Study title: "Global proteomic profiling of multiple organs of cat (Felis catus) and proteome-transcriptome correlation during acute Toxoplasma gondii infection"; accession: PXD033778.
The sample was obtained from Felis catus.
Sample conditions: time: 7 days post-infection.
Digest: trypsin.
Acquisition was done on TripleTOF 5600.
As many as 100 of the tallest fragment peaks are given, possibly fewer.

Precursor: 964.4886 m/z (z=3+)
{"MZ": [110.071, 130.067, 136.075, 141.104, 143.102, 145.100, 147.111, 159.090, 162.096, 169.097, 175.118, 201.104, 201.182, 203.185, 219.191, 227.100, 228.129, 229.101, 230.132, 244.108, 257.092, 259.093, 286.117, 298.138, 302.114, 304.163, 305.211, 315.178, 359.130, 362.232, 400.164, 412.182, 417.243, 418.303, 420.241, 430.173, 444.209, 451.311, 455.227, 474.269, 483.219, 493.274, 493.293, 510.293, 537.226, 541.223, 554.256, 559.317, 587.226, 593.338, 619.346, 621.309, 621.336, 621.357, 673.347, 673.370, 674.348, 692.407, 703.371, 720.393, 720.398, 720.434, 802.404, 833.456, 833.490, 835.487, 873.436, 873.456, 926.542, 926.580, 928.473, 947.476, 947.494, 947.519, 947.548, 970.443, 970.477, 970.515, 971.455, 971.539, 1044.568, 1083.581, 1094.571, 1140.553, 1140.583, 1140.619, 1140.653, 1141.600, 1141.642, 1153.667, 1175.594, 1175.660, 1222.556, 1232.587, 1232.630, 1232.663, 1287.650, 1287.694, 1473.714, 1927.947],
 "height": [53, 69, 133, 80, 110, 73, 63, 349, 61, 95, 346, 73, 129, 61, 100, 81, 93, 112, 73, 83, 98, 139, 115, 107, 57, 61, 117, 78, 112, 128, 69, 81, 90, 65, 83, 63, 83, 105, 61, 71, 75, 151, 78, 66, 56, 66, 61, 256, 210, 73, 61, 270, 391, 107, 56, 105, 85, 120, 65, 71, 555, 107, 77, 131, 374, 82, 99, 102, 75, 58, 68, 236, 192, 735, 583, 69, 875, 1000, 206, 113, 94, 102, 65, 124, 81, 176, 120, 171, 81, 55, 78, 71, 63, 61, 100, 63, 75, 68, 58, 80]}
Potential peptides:
- [iTRAQ8plex]-GMQVINPMGWDAFGLPAENAAIER, 0.99
Mass error: +0.9 ppm | Intensity explained: 46% | Bonds covered: 21 of 23 | Protein match: leucine--tRNA ligase (LARS2, A0ABI8AK45) | Taxon: Felis catus | Precursor neutral mass: 2890.444 Da | Stretches of unproven order: D11-A12
Ions assigned:
970.477,y9
947.519,b6
720.398,b4
621.336,b3
833.490,b5
159.090,immonium W
175.118,y1
559.317,y5
587.226,int. PMGWD
1140.619,y11
493.274,b2
362.232,b1
692.407,a4
305.211,cleaved tag
359.130,int. GWD
298.138,int. PAE
673.370,y6
1083.581,y10
1232.630,b9
873.436,y8
1044.568,b7
417.243,y3
412.182,int. PAEN
1175.594,b8
802.404,y7
483.219,int. PAENA
1287.650,y12
593.338,a3
400.164,int. NPMG
703.371,b4-NH3
430.173,int. GWDA
304.163,y2
554.256,int. PAENAA
1473.714,y14